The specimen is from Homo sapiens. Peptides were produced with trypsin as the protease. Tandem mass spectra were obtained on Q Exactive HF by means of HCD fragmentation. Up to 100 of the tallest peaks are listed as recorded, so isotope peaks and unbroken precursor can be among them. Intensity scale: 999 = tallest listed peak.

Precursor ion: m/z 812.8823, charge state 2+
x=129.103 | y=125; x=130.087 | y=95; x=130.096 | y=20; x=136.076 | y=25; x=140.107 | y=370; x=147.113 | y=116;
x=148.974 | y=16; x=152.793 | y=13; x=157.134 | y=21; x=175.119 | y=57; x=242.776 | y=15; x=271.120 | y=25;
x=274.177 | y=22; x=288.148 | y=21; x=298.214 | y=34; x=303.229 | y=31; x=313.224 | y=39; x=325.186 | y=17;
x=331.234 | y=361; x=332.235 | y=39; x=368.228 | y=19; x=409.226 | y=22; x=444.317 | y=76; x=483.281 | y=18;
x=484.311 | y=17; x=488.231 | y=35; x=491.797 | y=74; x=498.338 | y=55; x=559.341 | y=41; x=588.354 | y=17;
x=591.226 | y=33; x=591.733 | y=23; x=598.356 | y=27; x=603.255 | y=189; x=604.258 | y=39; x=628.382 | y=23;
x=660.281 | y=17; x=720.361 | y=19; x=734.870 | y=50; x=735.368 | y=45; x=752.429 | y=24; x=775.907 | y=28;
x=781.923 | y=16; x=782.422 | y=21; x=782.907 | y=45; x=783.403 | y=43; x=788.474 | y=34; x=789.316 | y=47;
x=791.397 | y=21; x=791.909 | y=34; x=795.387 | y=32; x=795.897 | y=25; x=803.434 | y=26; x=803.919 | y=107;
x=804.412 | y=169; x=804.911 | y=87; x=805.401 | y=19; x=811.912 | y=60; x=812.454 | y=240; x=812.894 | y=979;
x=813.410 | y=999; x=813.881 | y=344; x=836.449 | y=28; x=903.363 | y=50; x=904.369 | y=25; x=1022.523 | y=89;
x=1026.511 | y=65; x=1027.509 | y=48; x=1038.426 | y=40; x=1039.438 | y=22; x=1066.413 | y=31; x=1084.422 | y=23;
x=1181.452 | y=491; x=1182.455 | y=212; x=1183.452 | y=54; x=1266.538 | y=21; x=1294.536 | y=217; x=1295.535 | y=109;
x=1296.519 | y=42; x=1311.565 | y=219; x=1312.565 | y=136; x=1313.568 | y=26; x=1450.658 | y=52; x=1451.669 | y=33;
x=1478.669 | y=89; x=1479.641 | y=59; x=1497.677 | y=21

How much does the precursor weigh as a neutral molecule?
Mass (neutral) 1623.750 Da, computed as (m/z − 1.00728) × 2.

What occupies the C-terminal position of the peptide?
Lysine (K).

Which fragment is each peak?
147.113: y1 | 331.234: y2 | 444.317: y3 | 559.341: y4 | 836.449: y6 | 1022.523: y8 | 288.148: b2 | 488.231: b4 | 603.255: b5 | 660.281: b6 | 789.316: b7 | 903.363: b8 | 1066.413: b9 | 1181.452: b10 | 591.226: b10++ | 1294.536: b11 | 1478.669: b12 | 129.103: y1-H2O | 130.087: y1-NH3 | 313.224: y2-H2O | 271.120: b2-NH3 | 1038.426: a9 | 1266.538: a11 | 1450.658: a12 | 298.214: IK[+56.0262] internal | 136.076: Imm-Y | 332.235: y2 13C | 591.733: b10++ 13C | 604.258: b5 13C | 904.369: b8 13C | 1039.438: a9 13C | 1182.455: b10 13C | 1183.452: b10 13C2 | 1295.535: b11 13C | 1451.669: a12 13C

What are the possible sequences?
* MRAEDGENYDIK[+56.0262]K	very likely

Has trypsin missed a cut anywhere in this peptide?
1 missed, following R2.

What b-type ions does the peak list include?
b2, b4, b5, b6, b7, b8, b9, b10, b11 and b12.

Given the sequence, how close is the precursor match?
From the calculated m/z, 812.8854, an error of -3.8 ppm follows.